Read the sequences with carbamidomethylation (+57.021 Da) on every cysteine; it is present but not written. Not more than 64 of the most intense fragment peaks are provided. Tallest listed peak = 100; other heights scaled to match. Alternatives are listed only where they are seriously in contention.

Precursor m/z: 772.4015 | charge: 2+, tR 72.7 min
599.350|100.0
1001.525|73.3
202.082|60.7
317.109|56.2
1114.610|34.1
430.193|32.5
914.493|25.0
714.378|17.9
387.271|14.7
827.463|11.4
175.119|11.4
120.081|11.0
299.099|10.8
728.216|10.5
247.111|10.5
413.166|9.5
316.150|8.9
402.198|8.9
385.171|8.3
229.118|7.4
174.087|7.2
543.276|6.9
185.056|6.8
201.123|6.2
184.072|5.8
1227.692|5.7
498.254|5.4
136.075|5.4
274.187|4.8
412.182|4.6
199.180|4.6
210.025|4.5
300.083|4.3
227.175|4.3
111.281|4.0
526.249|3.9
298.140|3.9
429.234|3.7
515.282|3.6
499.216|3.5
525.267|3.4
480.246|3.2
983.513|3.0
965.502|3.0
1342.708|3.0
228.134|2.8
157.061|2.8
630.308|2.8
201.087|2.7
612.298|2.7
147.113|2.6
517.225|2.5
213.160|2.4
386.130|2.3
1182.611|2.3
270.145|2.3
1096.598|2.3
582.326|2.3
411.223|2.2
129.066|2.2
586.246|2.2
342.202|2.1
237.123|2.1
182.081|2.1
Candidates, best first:
1) NSDLLSSLDPDIVR	99%
Modified residues: none | Calculated mass: 1542.7890 Da | Cleavages seen: 11 of 13 | Neutral mass: 1542.788 Da | Stretches of unproven order: N1-S2, P10-D11
Fragment ions: a2 (174.09); y1 (175.12); b2-H2O (184.07); b2-NH3 (185.06); internal LL-CO (199.18); internal LS (201.12); b2 (202.08); internal IV (213.16); internal LL (227.18); internal DL (229.12); y2 (274.19); internal SDL-H2O (298.14); b3-H2O (299.10); b3-NH3 (300.08); internal SDL (316.15); b3 (317.11); internal DLL (342.20); y3 (387.27); a4 (402.20); b4-H2O (412.18); b4-NH3 (413.17); internal SDLL (429.23); b4 (430.19); a5 (515.28); b5-H2O (525.27); b5-NH3 (526.25); b5 (543.28); y5-NH3 (582.33); y5 (599.35); b6-H2O (612.30); b6 (630.31); y6 (714.38); y7 (827.46); y8 (914.49); y9-H2O (983.51); y9 (1001.53); y10-H2O (1096.60); y10 (1114.61); y11 (1227.69)

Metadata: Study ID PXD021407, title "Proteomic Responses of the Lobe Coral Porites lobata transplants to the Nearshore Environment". Organism: Porites lobata. Conditions of this sample: material: coral fragment; extract: host S9 post-mitochondrial protein fraction, tryptic digest. Enzyme used for proteolysis: trypsin. Spectra were recorded on Q Exactive using HCD fragmentation.